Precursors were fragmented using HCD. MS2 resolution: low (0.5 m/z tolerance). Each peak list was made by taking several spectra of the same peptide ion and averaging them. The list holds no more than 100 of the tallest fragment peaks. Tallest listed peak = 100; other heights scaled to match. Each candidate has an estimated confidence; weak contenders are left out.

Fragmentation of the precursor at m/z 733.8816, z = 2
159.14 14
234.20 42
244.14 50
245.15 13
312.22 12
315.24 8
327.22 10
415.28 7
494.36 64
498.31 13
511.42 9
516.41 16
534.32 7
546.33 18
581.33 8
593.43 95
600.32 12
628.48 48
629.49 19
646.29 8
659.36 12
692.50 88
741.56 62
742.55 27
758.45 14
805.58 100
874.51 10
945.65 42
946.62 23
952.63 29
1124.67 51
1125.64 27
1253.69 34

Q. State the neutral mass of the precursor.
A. First m/z − 1.00728, then × 2: 1465.749 Da.

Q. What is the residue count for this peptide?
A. The peptide is 13 residues long.

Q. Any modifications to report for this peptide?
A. Yes, the peptide bears oxidation on M10.

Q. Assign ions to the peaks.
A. 234.20: y2; 315.24: a3; 494.36: y4; 498.31: b5-NH3; 593.43: y5; 692.50: y6; 758.45: b7-NH3; 805.58: y7; 874.51: b8; 952.63: y8; 1124.67: y10; 1125.64: y10 13C; 1253.69: y11

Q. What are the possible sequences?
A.
1. VNEDGFLVVM[Oxidation]LSK, probability 0.99

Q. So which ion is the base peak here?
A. The peak at m/z 805.58 comes from y7, that is, the last 7 residues (LVVMLSK), charge 1+.

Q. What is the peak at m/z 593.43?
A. m/z 593.43 is y5: the last 5 residues (VMLSK), charge 1+.